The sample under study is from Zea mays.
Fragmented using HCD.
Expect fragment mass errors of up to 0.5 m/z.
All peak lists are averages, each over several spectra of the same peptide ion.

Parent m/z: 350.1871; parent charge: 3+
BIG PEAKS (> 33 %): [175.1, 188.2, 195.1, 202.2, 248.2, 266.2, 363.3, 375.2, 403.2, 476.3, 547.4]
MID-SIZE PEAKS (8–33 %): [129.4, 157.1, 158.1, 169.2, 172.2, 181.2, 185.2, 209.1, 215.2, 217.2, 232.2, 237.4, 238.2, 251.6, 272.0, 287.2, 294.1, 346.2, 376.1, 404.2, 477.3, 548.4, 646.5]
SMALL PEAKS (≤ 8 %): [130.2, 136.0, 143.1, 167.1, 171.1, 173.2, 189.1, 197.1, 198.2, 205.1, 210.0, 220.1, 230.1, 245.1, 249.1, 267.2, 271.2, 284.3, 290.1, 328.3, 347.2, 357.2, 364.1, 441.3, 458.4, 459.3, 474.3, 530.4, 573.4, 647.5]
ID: HGAHVALMGR - 0.99
Calculated mass: 1047.5396 Da
Bond coverage: 8 of 9
Order not fixed by the main ion series: H1-G2
Annotation: b4 at 403.2, y5 at 547.4, b3-H2O at 248.2, b3 at 266.2, y4 at 476.3, b2 at 195.1, b4++ at 202.2, y1 at 175.1, y3 at 363.3, y3-NH3 at 346.2, y1-H2O at 157.1, a3 at 238.2, y2 at 232.2, b4 isotope at 404.2, y6 at 646.5, y5 isotope at 548.4, b5++ at 251.6, b6++ at 287.2, y4 isotope at 477.3, y3 isotope at 364.1, a2 at 167.1, b6 at 573.4, y6 isotope at 647.5